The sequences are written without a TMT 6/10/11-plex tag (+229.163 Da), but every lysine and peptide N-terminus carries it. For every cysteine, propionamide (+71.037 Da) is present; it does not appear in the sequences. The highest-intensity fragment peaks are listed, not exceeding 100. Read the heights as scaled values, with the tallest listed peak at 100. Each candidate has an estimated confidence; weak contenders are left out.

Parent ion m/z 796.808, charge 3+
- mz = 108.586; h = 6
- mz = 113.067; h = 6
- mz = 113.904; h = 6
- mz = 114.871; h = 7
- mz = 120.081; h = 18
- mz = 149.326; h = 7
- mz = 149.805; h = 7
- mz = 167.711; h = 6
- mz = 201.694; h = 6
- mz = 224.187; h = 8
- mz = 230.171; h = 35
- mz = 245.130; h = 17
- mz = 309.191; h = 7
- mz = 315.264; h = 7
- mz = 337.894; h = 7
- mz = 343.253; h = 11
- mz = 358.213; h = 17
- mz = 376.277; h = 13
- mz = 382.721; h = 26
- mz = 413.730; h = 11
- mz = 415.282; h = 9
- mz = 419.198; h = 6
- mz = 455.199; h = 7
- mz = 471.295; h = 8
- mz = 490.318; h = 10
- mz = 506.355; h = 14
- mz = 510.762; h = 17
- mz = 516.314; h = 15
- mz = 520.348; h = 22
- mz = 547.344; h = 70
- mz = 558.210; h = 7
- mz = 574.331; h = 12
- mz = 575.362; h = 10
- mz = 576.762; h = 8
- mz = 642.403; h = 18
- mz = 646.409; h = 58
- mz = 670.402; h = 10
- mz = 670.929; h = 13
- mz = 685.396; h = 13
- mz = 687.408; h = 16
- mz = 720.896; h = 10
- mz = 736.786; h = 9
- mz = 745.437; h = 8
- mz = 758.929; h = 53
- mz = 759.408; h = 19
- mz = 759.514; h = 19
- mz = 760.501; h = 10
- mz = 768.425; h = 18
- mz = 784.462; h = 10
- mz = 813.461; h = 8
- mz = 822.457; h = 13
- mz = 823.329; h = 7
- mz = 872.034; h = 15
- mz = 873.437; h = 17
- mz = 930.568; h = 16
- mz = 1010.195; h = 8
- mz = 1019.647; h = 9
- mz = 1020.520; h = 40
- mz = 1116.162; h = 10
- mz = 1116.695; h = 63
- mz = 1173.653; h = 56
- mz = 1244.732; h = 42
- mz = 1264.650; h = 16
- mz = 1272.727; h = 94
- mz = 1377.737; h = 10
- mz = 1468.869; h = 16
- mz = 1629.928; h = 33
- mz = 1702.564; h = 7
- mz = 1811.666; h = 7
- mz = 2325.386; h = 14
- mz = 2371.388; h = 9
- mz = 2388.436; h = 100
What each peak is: 376.28 (y1 +K), 490.32 (y2 +N), 547.34 (y3 +G), 646.41 (y4 +V), 1019.65 (y7 +FLL), 1116.70 (y8 +P), 930.57 (b4), 1173.65 (b6 +EN), 1272.73 (b7 +V), 685.40 (b8++ +P), 758.93 (b9++ +F), 1629.93 (b10 +L), 1244.73 (a7), 358.21 (PFL internal), 471.30 (PFLL internal), 120.08 (F immonium), 230.17 (whole tag)
Match: VKEDENVPFLLVGNK [0.99]
Modifications: only the fixed ones; Molecular formula: C101[13C]12H185N22[15N]3O30; Calculated monoisotopic mass: 2387.4033 Da; Explained intensity: 45%; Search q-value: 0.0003

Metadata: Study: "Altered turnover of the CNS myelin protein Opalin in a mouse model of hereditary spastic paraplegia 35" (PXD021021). The sample was obtained from Mus musculus. Digestion protease: trypsin. Mass spectrometer: LTQ Orbitrap Velos. The software merged each recognised isotope cluster into one peak at charge 1.